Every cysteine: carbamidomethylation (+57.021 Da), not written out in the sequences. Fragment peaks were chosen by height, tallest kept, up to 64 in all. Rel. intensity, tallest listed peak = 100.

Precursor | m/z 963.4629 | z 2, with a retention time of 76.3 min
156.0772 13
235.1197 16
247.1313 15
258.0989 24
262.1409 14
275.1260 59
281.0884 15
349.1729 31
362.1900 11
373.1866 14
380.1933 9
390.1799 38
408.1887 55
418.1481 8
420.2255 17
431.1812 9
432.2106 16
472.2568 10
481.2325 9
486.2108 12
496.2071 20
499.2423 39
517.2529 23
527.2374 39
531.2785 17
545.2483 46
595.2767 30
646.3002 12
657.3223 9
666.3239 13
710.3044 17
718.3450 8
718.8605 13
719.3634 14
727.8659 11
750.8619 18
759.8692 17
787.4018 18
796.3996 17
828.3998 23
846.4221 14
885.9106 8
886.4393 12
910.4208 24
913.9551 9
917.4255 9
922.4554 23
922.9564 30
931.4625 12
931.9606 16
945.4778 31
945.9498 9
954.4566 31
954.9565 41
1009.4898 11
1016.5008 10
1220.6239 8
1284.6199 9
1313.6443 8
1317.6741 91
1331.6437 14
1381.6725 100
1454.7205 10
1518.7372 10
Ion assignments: y2 at 262.1409 | y3 at 349.1729 | y4 at 496.2071 | y5 at 595.2767 | y6 at 710.3044 | y8 at 910.4208 | y9 at 1009.4898 | y11 at 1284.6199 | y12 at 1381.6725 | y13 at 1518.7372 | y13++ at 759.8692 | y14++ at 828.3998 | b8 at 1016.5008 | b11 at 1331.6437 | b11++ at 666.3239 | y4-CH4SO at 432.2106 | y5-CH4SO at 531.2785 | y8-CH4SO at 846.4221 | y11-CH4SO at 1220.6239 | y12-CH4SO at 1317.6741 | y13-CH4SO++ at 727.8659 | y13-H2O++ at 750.8619 | y14-CH4SO++ at 796.3996 | b11-H2O at 1313.6443 | b11-H2O++ at 657.3223 | p-CH4SO++ at 931.4625 | p-H2O++ at 954.4566 | p-NH3++ at 954.9565 | int(HP) at 235.1197 | int(HH-CO) at 247.1313 | int(HH) at 275.1260 | int(PFQ) at 373.1866 | int(PFQV) at 472.2568 | p-CH4SO++ isotope at 931.9606
Ranked matches:
* (carb)-LNHHPFQVSIDVM(ox)SDK 0.70
* anything else 0.30
Precursor neutral mass: 1924.911 Da

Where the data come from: The sample is from Bombyx mori. Sample details: material: whole animal; time: pupa, day 3 post-pupation; stage: pupa. Protease: trypsin. Acquired on Orbitrap Exploris 480 with HCD.